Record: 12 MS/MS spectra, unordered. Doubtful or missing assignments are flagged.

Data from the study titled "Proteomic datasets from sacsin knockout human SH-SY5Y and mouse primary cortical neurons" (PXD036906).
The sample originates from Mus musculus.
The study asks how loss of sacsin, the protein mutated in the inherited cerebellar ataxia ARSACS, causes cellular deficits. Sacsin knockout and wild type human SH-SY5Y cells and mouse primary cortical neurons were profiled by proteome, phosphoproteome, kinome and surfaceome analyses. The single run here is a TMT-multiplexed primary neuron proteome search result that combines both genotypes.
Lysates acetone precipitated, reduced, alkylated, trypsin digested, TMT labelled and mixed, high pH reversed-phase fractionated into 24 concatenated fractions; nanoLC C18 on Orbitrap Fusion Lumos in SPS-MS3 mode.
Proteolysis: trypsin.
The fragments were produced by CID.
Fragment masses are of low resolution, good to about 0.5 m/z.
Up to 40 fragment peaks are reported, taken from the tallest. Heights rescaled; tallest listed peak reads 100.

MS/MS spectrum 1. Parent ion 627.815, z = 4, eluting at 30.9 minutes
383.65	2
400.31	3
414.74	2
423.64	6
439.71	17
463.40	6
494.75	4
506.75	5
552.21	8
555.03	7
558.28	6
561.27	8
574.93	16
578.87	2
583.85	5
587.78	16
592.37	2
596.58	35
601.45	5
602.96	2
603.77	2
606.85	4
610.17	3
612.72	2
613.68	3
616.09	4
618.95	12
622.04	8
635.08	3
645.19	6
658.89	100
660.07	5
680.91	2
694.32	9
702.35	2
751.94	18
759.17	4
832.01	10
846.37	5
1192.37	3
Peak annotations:
ion	m/z
y10^2+	574.93
y11^2+	610.17
y12^2+	658.89
y12^3+	439.71
y13^2+	694.32
y14^2+	751.94
y15^2+	832.01
b2	400.31
b4	558.28
b6	702.35
b7	759.17
b8	846.37
b11	1192.37
b11^2+	596.58
b13^2+	680.91
b11-H2O^2+	587.78
Leading candidate: (tmt)-VASASGGSC(cam)DAPAPAPFNHRPGR [0.99]
Matched intensity: 69%; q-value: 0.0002; Taxon: Mus musculus; Residues the ladder does not order: V1-A2, S3-A4, S5-G6, P14-R23

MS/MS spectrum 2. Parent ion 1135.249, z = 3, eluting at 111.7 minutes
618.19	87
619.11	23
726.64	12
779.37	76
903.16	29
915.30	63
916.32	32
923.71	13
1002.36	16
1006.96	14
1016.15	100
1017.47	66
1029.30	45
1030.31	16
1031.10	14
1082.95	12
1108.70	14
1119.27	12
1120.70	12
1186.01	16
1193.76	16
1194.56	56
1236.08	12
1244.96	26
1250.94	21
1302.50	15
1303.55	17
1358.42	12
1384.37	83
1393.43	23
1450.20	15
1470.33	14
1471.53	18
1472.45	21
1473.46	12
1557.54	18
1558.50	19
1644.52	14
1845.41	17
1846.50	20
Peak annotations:
ion	m/z
y3	618.19
y6	915.30
y7	1029.30
y9	1302.50
y17^2+	1002.36
y21^2+	1194.56
y22^2+	1250.94
b5	903.16
b6	1016.15
b13	1644.52
b21^2+	1244.96
b24^2+	1393.43
y24-H2O^2+	1358.42
b24-H2O^2+	1384.37
y12^2+ or b12^2+	779.37
y15^2+ or b15^2+	923.71
y12 or b12	1557.54
y3 13C	619.11
y6 13C	916.32
y7 13C	1030.31
Leading candidate: (tmt)-YFEAYLPQGTASSSNPSAC(cam)LNPTVLEK(tmt) selected as M+1 [0.80] / something else [0.20]

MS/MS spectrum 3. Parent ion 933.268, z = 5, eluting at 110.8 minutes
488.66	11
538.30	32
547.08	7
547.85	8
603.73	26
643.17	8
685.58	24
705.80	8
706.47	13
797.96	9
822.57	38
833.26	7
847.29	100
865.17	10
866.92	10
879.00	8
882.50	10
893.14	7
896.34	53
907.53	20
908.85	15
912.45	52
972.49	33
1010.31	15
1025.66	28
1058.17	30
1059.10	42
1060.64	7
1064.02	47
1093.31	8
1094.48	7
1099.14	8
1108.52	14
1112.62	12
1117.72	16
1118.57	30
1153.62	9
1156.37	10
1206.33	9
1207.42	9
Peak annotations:
ion	m/z
y22^3+	882.50
y26^3+	1060.64
b5	643.17
b11^2+	685.58
b13^2+	822.57
b14^2+	879.00
Leading candidate: (tmt)-ATGAISYTVLYNC(cam)LDFPAGVVPVTTVTAEDDAQMEH(cam)YK(tmt) [0.15] / (tmt)-ATGAISYTVLYNC(cam)LDFPAGVVPVTTVTAEDDAQM(cam)EHYK(tmt) [0.10] / something else [0.75]

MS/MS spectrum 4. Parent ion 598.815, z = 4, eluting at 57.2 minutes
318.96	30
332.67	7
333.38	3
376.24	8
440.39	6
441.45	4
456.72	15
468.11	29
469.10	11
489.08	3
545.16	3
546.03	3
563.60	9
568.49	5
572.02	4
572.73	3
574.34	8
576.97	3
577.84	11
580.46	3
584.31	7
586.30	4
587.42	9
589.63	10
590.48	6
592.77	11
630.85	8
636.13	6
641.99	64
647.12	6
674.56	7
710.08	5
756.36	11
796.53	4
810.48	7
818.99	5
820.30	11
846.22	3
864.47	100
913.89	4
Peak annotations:
ion	m/z
y12^2+	674.56
y13^2+	756.36
y14^2+	820.30
y17^3+	641.99
b2	468.11
b5^2+	376.24
b2 13C	469.10
Leading candidate: (tmt)-THPVSEYEFEVIIGGDGRR selected as M+2 [0.45] / something else [0.55]

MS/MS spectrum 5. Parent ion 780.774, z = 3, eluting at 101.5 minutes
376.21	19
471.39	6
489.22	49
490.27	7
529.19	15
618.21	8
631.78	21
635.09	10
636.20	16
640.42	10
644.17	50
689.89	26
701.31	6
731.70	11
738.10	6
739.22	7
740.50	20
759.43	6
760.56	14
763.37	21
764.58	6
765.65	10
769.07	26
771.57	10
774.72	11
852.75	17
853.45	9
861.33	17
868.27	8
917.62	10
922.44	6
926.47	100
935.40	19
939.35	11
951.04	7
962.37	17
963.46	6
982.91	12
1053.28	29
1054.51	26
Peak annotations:
ion	m/z
y1	376.21
y2	489.22
y3	636.20
y5	861.33
y6	962.37
y9^2+	644.17
y10^2+	701.31
b2	529.19
b4	739.22
b5	868.27
b6	939.35
b9^2+	640.42
b10^2+	689.89
b11^2+	740.50
b13^2+	852.75
b14^2+	926.47
b15^2+	982.91
y3-H2O	618.21
p-H2O^3+	774.72
y2 13C	490.27
y6 13C	963.46
Leading candidate: (tmt)-WLPLEANPEVTN(-nh3)QFLK(tmt) [0.70] / (tmt)-WLPLEANPEVTNQ(-nh3)FLK(tmt) [0.05] / something else [0.25]

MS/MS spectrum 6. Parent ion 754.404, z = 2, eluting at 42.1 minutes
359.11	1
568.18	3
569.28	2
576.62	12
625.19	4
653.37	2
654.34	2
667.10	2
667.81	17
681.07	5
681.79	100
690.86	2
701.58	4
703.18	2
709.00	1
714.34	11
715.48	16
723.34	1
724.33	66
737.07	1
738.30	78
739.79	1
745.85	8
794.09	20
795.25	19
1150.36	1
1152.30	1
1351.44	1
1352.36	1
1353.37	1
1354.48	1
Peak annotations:
ion	m/z
y8	738.30
p-NH3^2+	745.85
Leading candidate: (tmt)-AGPGGEAGAGGALHR selected as M+1 [0.30] / something else [0.70]

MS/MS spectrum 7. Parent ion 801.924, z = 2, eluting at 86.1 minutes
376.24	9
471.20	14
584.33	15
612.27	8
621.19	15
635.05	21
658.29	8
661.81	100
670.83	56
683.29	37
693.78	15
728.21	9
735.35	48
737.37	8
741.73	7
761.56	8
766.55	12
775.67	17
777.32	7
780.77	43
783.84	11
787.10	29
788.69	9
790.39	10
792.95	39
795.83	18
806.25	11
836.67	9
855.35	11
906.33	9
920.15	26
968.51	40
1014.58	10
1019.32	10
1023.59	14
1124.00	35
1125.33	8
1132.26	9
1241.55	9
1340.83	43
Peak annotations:
ion	m/z
y6	635.05
y9	920.15
y10	1019.32
y11	1132.26
b2	471.20
b3	584.33
b4	683.29
b6	855.35
b7	968.51
b10	1241.55
b11	1340.83
p-H2O^2+	792.95
Leading candidate: (tmt)-QILVGDIGDTVED [0.99]
Matched intensity: 34%; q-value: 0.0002; Taxon: Mus musculus; Residues the ladder does not order: Q1-I2, G5-D6, G8-T10, E12-D13

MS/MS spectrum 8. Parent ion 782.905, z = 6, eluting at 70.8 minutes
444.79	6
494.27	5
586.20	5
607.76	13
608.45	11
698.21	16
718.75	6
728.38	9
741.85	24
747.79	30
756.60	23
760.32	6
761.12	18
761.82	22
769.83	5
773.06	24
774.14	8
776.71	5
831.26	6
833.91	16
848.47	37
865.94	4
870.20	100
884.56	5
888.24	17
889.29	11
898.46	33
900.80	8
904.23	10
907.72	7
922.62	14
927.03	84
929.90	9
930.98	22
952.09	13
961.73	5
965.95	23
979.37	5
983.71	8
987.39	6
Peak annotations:
ion	m/z
y6	761.12
y22^3+	898.46
b4	760.32
b5	831.26
b6	888.24
b7	987.39
b6-H2O or y13^2+	870.20
b6 13C	889.29
Leading candidate: (tmt)-LWC(cam)AAGVNLSGWK(tmt)PHEEDSSNGPK(tmt)PVPGRDPLTC(cam)DR selected as M+2 [0.85] / something else [0.15]
Matched intensity: 29%; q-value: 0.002; Taxon: Mus musculus; Residues the ladder does not order: L1-A4, N8-P14, H15-D30, P31-R36

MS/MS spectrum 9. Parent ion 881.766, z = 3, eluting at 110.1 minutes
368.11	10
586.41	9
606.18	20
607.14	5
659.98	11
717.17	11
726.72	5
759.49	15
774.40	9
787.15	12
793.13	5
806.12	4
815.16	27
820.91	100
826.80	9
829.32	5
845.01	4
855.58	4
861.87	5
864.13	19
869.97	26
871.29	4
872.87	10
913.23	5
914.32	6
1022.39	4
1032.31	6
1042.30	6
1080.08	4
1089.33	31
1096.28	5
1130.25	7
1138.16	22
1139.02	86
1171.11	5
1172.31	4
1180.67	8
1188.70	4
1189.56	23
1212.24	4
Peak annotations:
ion	m/z
y3	368.11
y9	1096.28
b3	606.18
b6	913.23
b7	1042.30
b8^2+	586.41
b10^2+	717.17
b11^2+	774.40
b15^2+	1032.31
b16^2+	1089.33
b17^2+	1139.02
b18^2+	1189.56
b3 13C	607.14
Leading candidate: (tmt)-NFDPPIEEFNDPYQQLVTTF [0.90]
Matched intensity: 41%; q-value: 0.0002; Taxon: Mus musculus; Residues the ladder does not order: N1-D3, P4-I6, F9-N10, P12-Q15, T19-F20

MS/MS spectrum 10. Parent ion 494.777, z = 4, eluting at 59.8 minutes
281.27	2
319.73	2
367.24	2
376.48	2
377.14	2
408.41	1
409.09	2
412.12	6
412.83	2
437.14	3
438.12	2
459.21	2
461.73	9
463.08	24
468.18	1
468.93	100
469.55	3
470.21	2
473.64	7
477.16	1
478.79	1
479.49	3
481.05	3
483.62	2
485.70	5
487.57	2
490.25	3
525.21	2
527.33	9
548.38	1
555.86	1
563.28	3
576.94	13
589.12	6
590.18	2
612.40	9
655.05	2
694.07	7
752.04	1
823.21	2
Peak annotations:
ion	m/z
y6^2+	527.33
y7^2+	576.94
y8^2+	612.40
y9^2+	694.07
b6^2+	461.73
y9^3+ or y5^2+	463.08
Leading candidate: (tmt)-YPVYAVQWHPEK(tmt) selected as M+1 [0.99]
Matched intensity: 28%; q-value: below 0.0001; Taxon: Mus musculus; Residues the ladder does not order: Y1-V3, Q7-K12

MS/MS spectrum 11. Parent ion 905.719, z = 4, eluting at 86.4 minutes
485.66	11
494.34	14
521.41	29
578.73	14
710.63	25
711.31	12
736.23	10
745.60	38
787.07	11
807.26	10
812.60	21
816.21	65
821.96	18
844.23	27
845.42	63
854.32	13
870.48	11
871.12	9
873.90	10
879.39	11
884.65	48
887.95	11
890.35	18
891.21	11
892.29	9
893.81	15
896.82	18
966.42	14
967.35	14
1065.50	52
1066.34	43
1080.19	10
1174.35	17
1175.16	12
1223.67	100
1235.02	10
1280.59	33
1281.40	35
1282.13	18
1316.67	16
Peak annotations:
ion	m/z
y20^2+	893.81
y21^2+	967.35
y23^2+	1065.50
y26^3+	816.21
y27^2+	1280.59
y27^3+	854.32
y28^2+	1316.67
b15^2+	745.60
b19^2+	966.42
y10-H2O	870.48
Leading candidate: (tmt)-SSPTGGAGGSADPFAPVFVPPHPGISGGLGGALSGASR selected as M+1 [0.60] / something else [0.40]

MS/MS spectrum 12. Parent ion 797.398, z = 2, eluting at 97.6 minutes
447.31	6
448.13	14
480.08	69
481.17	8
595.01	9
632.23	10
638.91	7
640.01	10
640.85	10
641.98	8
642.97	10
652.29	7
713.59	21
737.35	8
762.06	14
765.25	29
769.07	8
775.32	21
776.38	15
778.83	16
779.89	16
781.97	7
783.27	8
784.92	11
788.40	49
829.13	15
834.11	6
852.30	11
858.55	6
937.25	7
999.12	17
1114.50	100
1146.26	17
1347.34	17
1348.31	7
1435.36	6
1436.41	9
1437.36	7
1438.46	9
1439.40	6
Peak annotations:
ion	m/z
y4	480.08
y7	829.13
y10	1146.26
b1	448.13
b3	652.29
b4	765.25
b5	852.30
b7	1114.50
b5-H2O	834.11
a4	737.35
y5 or b2	595.01
y9 or b6	999.12
p-H2O^2+	788.40
y4 13C	481.17
Leading candidate: (tmt)-W(diox)FGISFDTFGR [0.90]
Matched intensity: 57%; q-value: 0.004; Taxon: Mus musculus; Residues the ladder does not order: F2-G3, F6-D7, T8-R11